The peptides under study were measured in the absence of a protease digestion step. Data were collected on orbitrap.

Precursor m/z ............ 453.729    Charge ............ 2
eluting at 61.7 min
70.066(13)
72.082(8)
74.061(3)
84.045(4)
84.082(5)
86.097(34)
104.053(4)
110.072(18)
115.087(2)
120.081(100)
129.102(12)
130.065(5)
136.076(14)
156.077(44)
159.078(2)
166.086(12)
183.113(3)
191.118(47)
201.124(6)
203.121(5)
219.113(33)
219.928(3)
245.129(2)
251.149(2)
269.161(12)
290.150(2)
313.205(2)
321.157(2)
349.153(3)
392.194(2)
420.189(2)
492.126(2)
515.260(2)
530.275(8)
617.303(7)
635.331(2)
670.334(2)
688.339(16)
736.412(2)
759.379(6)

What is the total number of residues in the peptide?
The peptide is 9 residues long.

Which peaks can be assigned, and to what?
{"immonium F": 120.081, "a2": 191.118, "y1": 156.077, "immonium L/I": 86.097, "b2": 219.113, "immonium H": 110.072, "y7": 688.339, "y2": 269.161, "y5": 530.275, "y6": 617.303, "y8": 759.379, "int SGGF": 349.153, "b3": 290.150, "int AS": 159.078, "y7-H2O": 670.334, "y2-H2O": 251.149}

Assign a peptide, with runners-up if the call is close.
1. FAASGGFLH	0.99

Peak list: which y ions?
y1, y2, y5, y6, y7 and y8.

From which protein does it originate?
Polymerase delta-interacting protein 3 (POLDIP3, Q9BY77), residues 201 to 209.

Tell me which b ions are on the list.
b2 and b3.

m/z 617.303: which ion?
For m/z 617.303, the assignment is y6: the last 6 residues (SGGFLH), charge 1+.